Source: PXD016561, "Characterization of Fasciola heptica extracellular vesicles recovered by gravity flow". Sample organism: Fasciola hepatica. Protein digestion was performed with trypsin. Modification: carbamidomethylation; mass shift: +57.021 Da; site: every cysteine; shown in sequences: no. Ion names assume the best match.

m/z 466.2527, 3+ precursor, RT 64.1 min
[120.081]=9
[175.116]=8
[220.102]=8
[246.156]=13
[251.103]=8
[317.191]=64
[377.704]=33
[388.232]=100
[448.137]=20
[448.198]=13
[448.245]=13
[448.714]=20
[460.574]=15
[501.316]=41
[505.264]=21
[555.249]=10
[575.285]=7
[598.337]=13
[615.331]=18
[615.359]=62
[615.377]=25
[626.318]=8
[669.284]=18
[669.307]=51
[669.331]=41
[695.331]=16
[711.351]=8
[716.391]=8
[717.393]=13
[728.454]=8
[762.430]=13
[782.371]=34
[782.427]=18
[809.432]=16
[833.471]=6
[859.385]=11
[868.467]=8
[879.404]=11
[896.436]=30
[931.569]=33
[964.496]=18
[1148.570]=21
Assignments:
- y1+, 175.116
- y2+, 246.156
- y3+, 317.191
- y4+, 388.232
- y5+, 501.316
- y6+, 615.359
- y7+, 728.454
- b6+, 669.307
- b8+, 896.436
- b8++, 448.714
- b9++, 505.264
- y6-NH3+, 598.337
- b8-NH3+, 879.404
- prec-NH3+++, 460.574
- imm. F, 120.081
Sequence: AQHAFNINLAAAR 0.99
Formula: C61H97N21O17; Precursor error: -0.6 ppm; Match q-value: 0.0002; From protein: Chaperonin containing T-complex polypeptide subunit zeta (D915_008766, A0A4E0R2P2); Protein's organism: Fasciola hepatica; Precursor neutral mass: 1395.736 Da; Order not fixed by the main ion series: A1-N6